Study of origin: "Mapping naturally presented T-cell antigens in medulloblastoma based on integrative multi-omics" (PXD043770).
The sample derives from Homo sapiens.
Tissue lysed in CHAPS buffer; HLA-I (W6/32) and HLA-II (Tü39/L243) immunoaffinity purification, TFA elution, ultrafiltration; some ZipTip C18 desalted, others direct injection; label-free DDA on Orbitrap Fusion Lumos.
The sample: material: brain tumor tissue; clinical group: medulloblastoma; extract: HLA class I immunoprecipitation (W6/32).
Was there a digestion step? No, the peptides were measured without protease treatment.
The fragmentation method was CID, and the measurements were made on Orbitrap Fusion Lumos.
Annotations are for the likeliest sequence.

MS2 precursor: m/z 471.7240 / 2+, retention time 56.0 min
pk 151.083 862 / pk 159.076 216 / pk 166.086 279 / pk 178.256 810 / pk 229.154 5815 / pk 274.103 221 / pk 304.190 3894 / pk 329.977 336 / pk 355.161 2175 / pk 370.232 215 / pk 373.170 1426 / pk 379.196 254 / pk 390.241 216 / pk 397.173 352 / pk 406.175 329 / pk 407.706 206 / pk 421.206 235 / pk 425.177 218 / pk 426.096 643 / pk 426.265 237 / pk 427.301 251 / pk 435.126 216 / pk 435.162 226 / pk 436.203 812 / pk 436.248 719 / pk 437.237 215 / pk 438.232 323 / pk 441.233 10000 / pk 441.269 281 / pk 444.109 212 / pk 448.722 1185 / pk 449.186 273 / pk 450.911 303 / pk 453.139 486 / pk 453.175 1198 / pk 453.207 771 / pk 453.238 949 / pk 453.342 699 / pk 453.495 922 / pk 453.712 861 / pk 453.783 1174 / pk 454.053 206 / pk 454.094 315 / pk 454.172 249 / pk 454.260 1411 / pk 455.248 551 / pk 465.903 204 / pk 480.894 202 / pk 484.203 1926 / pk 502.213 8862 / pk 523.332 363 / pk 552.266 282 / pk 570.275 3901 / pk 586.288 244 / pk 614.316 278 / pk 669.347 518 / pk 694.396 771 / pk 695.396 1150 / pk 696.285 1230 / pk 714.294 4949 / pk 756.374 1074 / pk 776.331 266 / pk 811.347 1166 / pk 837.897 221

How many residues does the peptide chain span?
9 residues in total.

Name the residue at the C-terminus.
Leucine or isoleucine, symbol L/I.

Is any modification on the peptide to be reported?
No reportable modification.

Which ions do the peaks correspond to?
229.154 y2, 441.233 y4, 570.275 y5, 669.347 y6, 756.374 y7, 274.103 b3, 373.170 b4, 502.213 b5, 714.294 b7, 811.347 b8, 552.266 y5-18, 355.161 b4-18, 484.203 b5-18, 696.285 b7-18, 159.076 a2

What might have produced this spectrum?
DASVEPDPL
Chance of being right: 0.99

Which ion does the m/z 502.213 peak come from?
mz=502.213; ion=b5; description=the first 5 residues (DASVE), charge 1+